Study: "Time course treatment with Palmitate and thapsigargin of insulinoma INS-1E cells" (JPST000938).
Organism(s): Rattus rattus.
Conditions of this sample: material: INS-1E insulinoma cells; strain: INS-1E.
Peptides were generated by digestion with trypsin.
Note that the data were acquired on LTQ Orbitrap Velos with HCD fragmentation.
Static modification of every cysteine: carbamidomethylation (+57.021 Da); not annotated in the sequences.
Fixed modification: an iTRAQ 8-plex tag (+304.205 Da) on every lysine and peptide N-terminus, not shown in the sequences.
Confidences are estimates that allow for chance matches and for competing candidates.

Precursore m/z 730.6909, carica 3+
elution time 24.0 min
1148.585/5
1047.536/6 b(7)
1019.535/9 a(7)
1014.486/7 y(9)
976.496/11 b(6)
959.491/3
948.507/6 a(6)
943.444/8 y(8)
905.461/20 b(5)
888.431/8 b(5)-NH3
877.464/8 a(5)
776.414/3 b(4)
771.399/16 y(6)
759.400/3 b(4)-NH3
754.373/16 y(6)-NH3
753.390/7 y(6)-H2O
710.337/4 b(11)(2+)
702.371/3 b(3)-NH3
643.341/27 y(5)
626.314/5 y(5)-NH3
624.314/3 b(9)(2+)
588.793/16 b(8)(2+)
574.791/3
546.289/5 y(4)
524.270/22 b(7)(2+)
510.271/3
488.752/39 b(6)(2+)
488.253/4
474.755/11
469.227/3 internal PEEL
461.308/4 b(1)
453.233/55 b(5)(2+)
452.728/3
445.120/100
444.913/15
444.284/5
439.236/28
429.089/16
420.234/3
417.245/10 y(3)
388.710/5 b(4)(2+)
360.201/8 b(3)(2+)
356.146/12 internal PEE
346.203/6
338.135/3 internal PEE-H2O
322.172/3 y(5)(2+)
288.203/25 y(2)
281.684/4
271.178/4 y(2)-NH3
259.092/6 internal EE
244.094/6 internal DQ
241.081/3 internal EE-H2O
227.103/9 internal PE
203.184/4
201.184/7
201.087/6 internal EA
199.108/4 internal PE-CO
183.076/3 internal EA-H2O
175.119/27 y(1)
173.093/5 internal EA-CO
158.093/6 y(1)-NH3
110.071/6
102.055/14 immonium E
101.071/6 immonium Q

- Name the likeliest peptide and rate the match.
  REEGEAAEAGDQPEELR
Est. probability: 99%
Lower-ranked matches: none